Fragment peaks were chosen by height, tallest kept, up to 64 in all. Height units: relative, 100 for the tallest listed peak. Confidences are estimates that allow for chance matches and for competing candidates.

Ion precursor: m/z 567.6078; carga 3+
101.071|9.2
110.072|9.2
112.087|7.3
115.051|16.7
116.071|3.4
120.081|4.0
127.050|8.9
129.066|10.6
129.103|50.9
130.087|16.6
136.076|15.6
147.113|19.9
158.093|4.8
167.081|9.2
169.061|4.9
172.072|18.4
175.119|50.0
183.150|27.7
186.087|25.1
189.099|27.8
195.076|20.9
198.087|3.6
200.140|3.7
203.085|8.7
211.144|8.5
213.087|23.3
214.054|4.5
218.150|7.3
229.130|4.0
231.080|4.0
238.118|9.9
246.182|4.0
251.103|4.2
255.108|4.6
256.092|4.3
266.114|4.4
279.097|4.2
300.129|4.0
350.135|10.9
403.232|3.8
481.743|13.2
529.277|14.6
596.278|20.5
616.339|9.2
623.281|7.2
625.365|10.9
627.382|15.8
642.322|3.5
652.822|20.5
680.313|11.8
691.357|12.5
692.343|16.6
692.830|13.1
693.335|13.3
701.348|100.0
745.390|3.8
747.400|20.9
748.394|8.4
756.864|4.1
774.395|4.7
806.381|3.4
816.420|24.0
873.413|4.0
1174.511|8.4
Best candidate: GGGQPLGGDRNYPQER
Confidence: confident, 99%
Not ruled out: none found
Modified residues: none; Theoretical neutral mass: 1699.8026 Da; Mass error: -0.6 ppm; Share of listed intensity explained: 42%; Cleavages seen: 10 of 15; Protein: KH domain RNA-binding protein (NCU06251, U9W326); Location: 223-238; Precursor neutral mass: 1699.802 Da; Order not fixed by the main ion series: G7-D9, P13-E15
Identified fragments:
101.071 → imm. Q
112.087 → imm. R-17
115.051 → b2
136.076 → imm. Y
158.093 → y1-17
172.072 → b3
175.119 → y1
300.129 → b4
481.743 → y7^2
529.277 → y4
596.278 → y10^2
652.822 → y11^2
692.343 → y5
692.830 → y12-17^2
693.335 → y12-17^2 isotope
701.348 → y12^2
756.864 → y13-17^2
806.381 → y6
1174.511 → y10-17

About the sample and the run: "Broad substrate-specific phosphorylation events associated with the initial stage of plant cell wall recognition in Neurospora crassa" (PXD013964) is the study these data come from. The sample under study is from Neurospora crassa. Conditions of this sample: strain: FGSC 2489; genotype: wild type; medium: Vogel's salts, pre-grown on 2% sucrose; treatment: D-galacturonic acid + L-rhamnose; dose: 1 mM each; time: 2 minute. The digestion used trypsin. Acquired on Q Exactive.